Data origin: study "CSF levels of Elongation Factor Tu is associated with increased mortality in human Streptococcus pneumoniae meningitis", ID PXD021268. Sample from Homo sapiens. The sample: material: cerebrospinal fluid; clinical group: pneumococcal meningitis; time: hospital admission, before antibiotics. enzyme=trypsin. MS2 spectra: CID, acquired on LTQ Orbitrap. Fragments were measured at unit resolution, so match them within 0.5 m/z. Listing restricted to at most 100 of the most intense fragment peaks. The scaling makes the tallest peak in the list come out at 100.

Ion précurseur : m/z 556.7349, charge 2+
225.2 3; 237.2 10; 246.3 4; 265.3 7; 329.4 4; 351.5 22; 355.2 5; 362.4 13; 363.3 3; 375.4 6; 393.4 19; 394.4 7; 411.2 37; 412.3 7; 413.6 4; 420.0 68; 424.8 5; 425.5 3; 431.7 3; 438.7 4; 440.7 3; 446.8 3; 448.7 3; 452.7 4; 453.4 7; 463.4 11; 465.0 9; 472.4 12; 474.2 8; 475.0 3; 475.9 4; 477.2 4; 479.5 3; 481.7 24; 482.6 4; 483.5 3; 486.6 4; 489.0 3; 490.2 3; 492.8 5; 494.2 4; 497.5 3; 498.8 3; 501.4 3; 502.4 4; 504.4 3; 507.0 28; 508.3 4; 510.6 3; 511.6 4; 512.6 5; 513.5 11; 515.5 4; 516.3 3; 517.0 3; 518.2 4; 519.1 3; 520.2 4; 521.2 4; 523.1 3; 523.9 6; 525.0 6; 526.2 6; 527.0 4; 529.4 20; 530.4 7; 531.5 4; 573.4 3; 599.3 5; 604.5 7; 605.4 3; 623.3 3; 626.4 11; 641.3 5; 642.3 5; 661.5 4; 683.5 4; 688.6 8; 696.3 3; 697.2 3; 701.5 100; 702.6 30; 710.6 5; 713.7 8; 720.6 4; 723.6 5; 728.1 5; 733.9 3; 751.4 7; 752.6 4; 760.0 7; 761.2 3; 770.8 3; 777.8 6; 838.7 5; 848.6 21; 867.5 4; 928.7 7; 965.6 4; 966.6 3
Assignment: TYC[Carbamidomethyl]SEPEKV, probability 40%
Annotated peaks: a2 (237.2), y2 (246.3), b2 (265.3), y3 (375.4), y4 (472.4), b5 (641.3), y7 (848.6), b7 (867.5)